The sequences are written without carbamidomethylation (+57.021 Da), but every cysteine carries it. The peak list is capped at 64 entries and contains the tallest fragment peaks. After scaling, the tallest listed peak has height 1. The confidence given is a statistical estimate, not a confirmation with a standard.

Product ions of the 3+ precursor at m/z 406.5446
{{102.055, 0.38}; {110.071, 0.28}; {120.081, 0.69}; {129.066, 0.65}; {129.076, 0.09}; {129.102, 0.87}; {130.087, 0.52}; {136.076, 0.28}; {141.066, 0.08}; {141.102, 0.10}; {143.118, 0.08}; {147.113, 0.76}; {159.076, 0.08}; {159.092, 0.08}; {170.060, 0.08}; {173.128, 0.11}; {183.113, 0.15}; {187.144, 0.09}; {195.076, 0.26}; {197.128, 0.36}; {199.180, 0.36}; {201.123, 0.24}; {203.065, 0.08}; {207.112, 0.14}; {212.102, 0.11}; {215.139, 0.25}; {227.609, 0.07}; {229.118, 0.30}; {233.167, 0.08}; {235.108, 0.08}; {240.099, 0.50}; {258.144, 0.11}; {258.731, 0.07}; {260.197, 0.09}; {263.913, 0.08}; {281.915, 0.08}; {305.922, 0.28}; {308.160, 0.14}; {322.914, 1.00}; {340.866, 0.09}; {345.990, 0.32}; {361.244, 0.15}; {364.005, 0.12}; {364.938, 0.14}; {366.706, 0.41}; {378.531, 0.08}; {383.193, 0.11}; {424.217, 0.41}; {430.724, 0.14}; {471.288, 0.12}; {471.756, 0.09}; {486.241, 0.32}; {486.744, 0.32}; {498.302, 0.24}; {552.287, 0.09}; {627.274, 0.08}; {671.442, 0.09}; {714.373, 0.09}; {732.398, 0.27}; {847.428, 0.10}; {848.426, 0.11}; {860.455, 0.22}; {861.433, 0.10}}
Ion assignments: y1 +K 147.113; y2 +L 260.197; y3 +T 361.244; y4 +H 498.302; y6 +SF 732.398; y6(2+) 366.706; y7 +D 847.428; y7(2+) 424.217; y1-H2O 129.102; y1-NH3 130.087; y8-H2O(2+) 471.756; b2-H2O 240.099; a1 102.055; immonium H 110.071; immonium F 120.081; y7 13C 848.426
Interpretation: EQLDSFHTLK
Estimated probability: 0.99
Could also be: none
Modified residues: none; Formula: C54H84N14O18; Calculated mass: 1216.6088 Da; Error: +2.6 ppm; Explained intensity: 41%; Bond coverage: 6 of 9; Neutral mass: 1216.612 Da; Order not fixed by the main ion series: E1-L3, S5-F6

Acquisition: Source organism: Homo sapiens. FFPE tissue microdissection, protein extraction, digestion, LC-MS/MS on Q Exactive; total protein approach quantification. Recorded for this sample: material: colorectal tissue, microdissected cells (FFPE); clinical group: cancer. Enzyme used for proteolysis: trypsin. Fragmentation type: HCD.